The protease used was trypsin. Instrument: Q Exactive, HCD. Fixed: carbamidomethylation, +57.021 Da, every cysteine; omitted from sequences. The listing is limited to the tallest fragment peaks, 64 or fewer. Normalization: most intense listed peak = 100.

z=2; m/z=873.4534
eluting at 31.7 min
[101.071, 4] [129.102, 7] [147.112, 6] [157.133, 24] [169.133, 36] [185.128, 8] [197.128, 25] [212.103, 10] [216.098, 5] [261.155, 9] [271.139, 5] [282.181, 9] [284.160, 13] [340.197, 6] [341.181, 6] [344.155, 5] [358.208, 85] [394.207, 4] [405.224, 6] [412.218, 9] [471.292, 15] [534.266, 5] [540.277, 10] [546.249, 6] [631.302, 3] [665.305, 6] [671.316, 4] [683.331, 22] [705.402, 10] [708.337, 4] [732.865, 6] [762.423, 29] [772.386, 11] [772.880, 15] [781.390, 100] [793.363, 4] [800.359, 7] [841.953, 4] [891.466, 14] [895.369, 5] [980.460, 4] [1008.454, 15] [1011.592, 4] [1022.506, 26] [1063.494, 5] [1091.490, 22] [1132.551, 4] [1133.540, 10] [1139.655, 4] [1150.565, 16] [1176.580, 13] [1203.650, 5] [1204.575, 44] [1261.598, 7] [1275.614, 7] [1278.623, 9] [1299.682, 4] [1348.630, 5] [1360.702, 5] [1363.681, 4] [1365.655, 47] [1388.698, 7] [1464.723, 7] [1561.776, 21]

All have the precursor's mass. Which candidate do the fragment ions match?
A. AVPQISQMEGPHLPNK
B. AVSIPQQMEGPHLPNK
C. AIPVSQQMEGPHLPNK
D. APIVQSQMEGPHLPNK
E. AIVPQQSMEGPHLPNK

C, which is AIPVSQQMEGPHLPNK. For the b and y ions, the match counts are 11 for A, 12 for B, 20 for C, 16 for D and 15 for E.

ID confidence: confident, 99%
Annotated peaks: 147.112: y1 | 261.155: y2 | 358.208: y3 | 471.292: y4 | 705.402: y6 | 762.423: y7 | 891.466: y8 | 1022.506: y9 | 1150.565: y10 | 1278.623: y11 | 1365.655: y12 | 683.331: y12^2 | 1464.723: y13 | 732.865: y13^2 | 1561.776: y14 | 781.390: y14^2 | 185.128: b2 | 282.181: b3 | 1275.614: b12 | 1388.698: b13 | 129.102: y1-H2O | 340.197: y3-H2O | 341.181: y3-NH3 | 1132.551: y10-H2O | 1133.540: y10-NH3 | 1261.598: y11-NH3 | 631.302: y11-NH3^2 | 1348.630: y12-NH3 | 772.386: y14-H2O^2 | 772.880: y14-NH3^2 | 157.133: a2 | 1360.702: a13 | 169.133: int. PV-CO | 197.128: int. PV | 212.103: int. PN | 216.098: int. SQ | 284.160: int. PVS | 344.155: int. SQQ | 405.224: int. GPHL | 412.218: int. PVSQ | 540.277: int. PVSQQ | 671.316: int. PVSQQM | 101.071: imm Q